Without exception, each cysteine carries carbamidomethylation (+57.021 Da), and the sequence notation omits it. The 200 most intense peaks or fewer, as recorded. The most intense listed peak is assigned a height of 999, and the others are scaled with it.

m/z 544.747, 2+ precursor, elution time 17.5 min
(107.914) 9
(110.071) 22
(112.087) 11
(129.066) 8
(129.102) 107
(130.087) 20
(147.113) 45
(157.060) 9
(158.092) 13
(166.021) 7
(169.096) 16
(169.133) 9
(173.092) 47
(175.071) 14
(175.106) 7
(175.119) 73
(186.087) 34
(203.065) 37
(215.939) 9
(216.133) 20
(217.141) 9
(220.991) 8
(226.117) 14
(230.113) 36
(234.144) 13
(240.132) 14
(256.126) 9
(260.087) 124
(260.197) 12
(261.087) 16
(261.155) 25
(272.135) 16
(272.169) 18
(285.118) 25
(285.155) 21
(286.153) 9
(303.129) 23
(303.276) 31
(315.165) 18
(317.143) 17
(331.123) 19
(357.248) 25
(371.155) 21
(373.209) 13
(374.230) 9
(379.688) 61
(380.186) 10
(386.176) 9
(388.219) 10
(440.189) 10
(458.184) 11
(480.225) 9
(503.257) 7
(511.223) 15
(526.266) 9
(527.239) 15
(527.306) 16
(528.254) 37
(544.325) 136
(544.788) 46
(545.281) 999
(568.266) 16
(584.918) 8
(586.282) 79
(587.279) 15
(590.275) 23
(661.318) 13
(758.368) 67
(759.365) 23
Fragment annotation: 173.092 y2 +PG, 388.219 y4 +SK, 590.275 y6 +SD, 661.318 y7 +A, 758.368 y8 +P, 379.688 y8++, 203.065 b2 +SD, 260.087 b3 +G, 331.123 b4 +A, 175.071 a2, 303.129 a4, 226.117 int. GAP, 240.132 int. APA, 371.155 int. PASD, 586.282 int. PASDSK, 380.186 y8++ 13C, 759.365 y8 13C
Proposed sequence: SDGAPASDSKPG
Confidence in the match: 0.99
Calculated monoisotopic mass: 1087.4782 Da
Explained intensity: 22%
Cleavages seen: 7 of 11
Measured neutral mass: 1087.479 Da

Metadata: The origin of the sample is Homo sapiens. Conditions of this sample: material: brain tissue; clinical group: idiopathic Parkinson's disease. Digestion of the proteins employed trypsin. Spectra were acquired by HCD fragmentation; the instrument was Q Exactive HF.